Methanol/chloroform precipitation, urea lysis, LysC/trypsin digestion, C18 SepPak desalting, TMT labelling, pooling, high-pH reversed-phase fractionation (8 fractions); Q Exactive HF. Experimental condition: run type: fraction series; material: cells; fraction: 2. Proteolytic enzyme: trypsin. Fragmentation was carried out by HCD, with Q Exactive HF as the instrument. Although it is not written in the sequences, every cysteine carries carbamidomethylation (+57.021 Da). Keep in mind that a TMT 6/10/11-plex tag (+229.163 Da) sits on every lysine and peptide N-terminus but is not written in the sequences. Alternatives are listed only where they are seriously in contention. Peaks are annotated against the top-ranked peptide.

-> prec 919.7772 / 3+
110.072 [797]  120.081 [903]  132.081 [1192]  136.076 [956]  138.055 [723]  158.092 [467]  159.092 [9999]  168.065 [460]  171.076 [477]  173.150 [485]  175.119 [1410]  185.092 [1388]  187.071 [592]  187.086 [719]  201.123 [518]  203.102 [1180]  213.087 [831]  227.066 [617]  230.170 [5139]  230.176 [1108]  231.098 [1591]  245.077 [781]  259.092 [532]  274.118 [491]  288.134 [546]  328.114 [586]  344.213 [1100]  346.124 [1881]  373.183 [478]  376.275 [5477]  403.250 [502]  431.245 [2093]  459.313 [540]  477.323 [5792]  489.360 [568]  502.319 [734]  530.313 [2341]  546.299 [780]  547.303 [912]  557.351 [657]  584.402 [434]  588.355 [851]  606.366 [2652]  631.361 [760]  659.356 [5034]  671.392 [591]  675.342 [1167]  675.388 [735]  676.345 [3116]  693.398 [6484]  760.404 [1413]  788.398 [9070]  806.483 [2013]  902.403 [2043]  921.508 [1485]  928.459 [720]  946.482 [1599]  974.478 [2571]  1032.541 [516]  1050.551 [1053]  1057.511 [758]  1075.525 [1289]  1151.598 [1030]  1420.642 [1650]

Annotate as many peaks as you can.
{"y(1)": 376.275, "y(2)": 477.323, "y(3)": 606.366, "y(4)": 693.398, "y(5)": 806.483, "y(6)": 921.508, "y(7)": 1050.551, "y(8)": 1151.598, "b(1)": 344.213, "b(2)": 431.245, "b(3)": 530.313, "b(4)": 659.356, "b(5)": 788.398, "b(6)": 974.478, "b(7)": 1075.525, "b(10)": 1420.642, "y(2)-H2O": 459.313, "y(3)-H2O": 588.355, "y(4)-H2O": 675.388, "y(7)-H2O": 1032.541, "b(7)-H2O": 1057.511, "a(2)": 403.250, "a(3)": 502.319, "a(4)": 631.361, "a(5)": 760.404, "a(6)": 946.482, "internal-TT-H2O": 185.092, "internal-LS": 201.123, "internal-TT": 203.102, "internal-TE-H2O": 213.087, "internal-ED-H2O": 227.066, "internal-TE": 231.098, "internal-ED": 245.077, "internal-EE": 259.092, "internal-WT": 288.134, "internal-TED-H2O": 328.114, "internal-TED": 346.124, "immonium W": 159.092, "cleaved tag": 230.170}

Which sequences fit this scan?
NSVEEWTTEDWTEDLSETK
Assignment confidence: 99%

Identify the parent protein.
Ubiquitin-associated protein 2 (UBAP2, Q5T6F2), residues 253 to 271.

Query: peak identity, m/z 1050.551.
Peak m/z 1050.551 -> y(7): the last 7 residues (EDLSETK), charge 1+.

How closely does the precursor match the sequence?
Theoretical m/z = 919.7763, thus error = +1.0 ppm.

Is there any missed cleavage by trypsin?
No, none.